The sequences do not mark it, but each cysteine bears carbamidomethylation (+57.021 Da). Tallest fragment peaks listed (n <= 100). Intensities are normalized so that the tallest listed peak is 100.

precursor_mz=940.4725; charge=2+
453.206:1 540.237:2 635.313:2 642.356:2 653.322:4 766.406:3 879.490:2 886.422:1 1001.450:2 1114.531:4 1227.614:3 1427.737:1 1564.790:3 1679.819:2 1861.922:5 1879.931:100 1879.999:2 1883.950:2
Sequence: SLDHSIILDEDLEQPR (prob. 0.99)
Molecular formula: C80H130N22O30 | Error: -1.0 ppm | Share of listed intensity explained: 93% | Backbone bonds with an ion: 9 of 15 | Measured neutral mass: 1878.930 Da | Residues whose order the peaks leave open: S1-L2, E10-D11, L12-R16
Ion assignments: b4 = 453.206, b5 = 540.237, b6-H2O = 635.313, y5 = 642.356, b6 = 653.322, b7 = 766.406, b8 = 879.490, y7 = 886.422, y8 = 1001.450, y9 = 1114.531, y10 = 1227.614, y12 = 1427.737, y13 = 1564.790, y14 = 1679.819, prec = 1879.931

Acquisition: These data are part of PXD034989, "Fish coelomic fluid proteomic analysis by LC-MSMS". Cleaved with trypsin. What were the spectra measured on? timsTOF Pro.